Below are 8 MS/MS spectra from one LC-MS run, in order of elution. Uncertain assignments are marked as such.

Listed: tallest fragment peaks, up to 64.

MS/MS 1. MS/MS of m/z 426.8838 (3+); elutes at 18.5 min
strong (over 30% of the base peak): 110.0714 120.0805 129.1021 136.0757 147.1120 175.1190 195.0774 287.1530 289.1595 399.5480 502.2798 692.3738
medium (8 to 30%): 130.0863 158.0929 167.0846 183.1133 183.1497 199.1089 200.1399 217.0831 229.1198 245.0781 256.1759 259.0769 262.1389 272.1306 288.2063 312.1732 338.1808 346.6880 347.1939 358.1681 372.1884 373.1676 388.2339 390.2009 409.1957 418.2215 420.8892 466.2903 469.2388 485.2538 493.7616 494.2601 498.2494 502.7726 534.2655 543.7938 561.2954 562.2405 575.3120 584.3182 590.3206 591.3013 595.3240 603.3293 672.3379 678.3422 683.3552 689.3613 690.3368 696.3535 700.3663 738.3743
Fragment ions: no ion series assigned
Proposed peptide: not identified

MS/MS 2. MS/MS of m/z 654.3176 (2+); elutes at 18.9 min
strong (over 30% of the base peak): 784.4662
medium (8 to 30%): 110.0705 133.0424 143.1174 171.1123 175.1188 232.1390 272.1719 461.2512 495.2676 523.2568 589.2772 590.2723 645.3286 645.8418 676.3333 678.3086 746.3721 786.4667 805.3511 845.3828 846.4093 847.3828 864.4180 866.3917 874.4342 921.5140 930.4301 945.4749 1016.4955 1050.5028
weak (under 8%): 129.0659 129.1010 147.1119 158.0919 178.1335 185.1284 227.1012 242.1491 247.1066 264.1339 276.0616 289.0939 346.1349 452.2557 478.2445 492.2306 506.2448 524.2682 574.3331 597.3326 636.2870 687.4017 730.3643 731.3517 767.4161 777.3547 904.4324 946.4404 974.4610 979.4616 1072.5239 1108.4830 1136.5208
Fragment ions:
175.1188,y1
232.1390,y2
678.3086,y6
864.4180,y8
1050.5028,y10
129.0659,b2
730.3643,b8
158.0919,y1-NH3
846.4093,y8-H2O
847.3828,y8-NH3
945.4749,y9-H2O
946.4404,y9-NH3
Proposed peptide: AGQSVSVTTEDGR at M+1 - 0.99

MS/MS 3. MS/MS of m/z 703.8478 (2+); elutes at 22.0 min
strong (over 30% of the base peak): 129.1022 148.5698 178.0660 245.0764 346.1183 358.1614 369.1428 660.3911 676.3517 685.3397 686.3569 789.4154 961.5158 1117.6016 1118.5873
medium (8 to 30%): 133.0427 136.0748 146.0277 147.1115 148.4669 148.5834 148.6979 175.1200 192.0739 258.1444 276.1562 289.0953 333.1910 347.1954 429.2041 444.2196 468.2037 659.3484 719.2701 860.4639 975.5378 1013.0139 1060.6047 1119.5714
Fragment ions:
175.1200,y1
333.1910,y3
676.3517,y6
789.4154,y7
860.4639,y8
961.5158,y9
1117.6016,y11
289.0953,b2
346.1183,b3
444.2196,y4-NH3
133.0427,a1
258.1444,GVT internal
Proposed peptide: C[Carbamidomethyl]QGVTAINTQTGR at M+1 - 0.99

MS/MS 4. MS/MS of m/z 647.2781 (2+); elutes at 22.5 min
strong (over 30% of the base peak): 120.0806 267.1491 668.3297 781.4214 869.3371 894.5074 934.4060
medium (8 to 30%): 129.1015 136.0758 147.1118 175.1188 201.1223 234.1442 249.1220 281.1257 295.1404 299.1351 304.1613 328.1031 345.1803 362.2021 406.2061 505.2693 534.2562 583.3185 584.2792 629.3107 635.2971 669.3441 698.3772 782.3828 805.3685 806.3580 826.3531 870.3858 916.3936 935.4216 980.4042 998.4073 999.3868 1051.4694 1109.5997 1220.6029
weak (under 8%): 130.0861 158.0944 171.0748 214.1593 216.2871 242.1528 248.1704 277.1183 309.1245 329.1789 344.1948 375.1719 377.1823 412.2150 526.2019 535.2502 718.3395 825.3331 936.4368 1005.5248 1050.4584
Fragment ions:
147.1118,y1
234.1442,y2
362.2021,y3
635.2971,y6
998.4073,y9
295.1404,b2
129.1015,y1-H2O
130.0861,y1-NH3
344.1948,y3-H2O
805.3685,y8-CH4SO
934.4060,y9-CH4SO
980.4042,y9-H2O
267.1491,a2
120.0806,F immonium
Proposed peptide: FFESM[Oxidation]TGDQSK at M+1 - 0.99

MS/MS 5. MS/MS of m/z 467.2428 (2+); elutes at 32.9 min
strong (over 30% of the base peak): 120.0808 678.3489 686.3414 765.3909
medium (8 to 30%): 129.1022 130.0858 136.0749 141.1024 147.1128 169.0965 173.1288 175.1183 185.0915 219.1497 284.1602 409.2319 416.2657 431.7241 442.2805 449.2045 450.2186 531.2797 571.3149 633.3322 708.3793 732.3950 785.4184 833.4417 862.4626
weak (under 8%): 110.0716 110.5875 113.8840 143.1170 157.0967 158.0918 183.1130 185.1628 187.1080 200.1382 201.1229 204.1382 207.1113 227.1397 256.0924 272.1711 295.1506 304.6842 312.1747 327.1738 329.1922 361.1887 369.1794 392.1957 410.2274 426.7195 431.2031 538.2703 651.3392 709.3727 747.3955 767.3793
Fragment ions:
175.1183,y1
272.1711,y2
329.1922,y3
442.2805,y4
571.3149,y5
686.3414,y6
785.4184,y7
158.0918,y1-NH3
219.1497,a2
120.0808,F immonium
Proposed peptide: FVDELGPR at M+1 - 0.90

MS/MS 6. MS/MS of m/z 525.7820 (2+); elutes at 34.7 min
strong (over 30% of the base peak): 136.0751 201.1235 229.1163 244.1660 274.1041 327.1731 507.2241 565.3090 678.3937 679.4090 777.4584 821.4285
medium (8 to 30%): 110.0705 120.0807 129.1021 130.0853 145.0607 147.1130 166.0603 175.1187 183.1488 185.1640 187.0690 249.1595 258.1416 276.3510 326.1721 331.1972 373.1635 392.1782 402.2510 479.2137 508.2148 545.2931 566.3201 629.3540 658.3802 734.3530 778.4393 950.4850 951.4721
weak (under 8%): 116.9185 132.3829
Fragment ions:
147.1130,y1
244.1660,y2
331.1972,y3
545.2931,y5
658.3802,y6
950.4850,y8
229.1163,b2
392.1782,b3
129.1021,y1-H2O
130.0853,y1-NH3
201.1235,a2
136.0751,Y immonium
Proposed peptide: VEYIDVSPK at M+1 - 0.99

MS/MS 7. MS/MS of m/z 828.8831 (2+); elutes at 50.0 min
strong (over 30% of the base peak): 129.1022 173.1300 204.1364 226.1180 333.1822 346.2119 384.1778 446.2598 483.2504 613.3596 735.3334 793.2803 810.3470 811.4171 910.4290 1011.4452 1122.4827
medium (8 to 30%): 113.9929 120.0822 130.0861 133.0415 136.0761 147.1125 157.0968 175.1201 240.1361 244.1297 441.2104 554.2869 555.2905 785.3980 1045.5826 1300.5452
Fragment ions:
147.1125,y1
204.1364,y2
333.1822,y3
446.2598,y4
910.4290,y8
1011.4452,y9
157.0968,b2
244.1297,b3
130.0861,y1-NH3
1122.4827,y10-NH3
226.1180,b3-H2O
129.1022,a2
133.0415,C(cam) immonium
136.0761,Y immonium
Proposed peptide: GVSLC[Carbamidomethyl]QTGDEYLEGK at M+1 - 0.98

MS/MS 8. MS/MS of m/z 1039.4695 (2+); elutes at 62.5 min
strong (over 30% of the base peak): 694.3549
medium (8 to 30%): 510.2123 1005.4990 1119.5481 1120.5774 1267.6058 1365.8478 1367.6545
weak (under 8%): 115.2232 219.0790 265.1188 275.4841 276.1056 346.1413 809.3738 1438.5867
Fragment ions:
694.3549,y6
809.3738,y7
1005.4990,y9
1119.5481,y10
1367.6545,y12
346.1413,b3-H2O
265.1188,a2
219.0790,AM[Oxidation] internal
Proposed peptide: EYAM[Oxidation]QATFNPVDPSFSTR at M+1 - 0.90

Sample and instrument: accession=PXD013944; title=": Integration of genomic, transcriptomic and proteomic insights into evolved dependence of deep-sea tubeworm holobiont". Conditions of this sample: organism: Paraescarpia echinospica with endosymbiont; material: trophosome; setting: deep-sea cold seep. The protease here was trypsin. Tandem mass spectra were obtained on LTQ Orbitrap.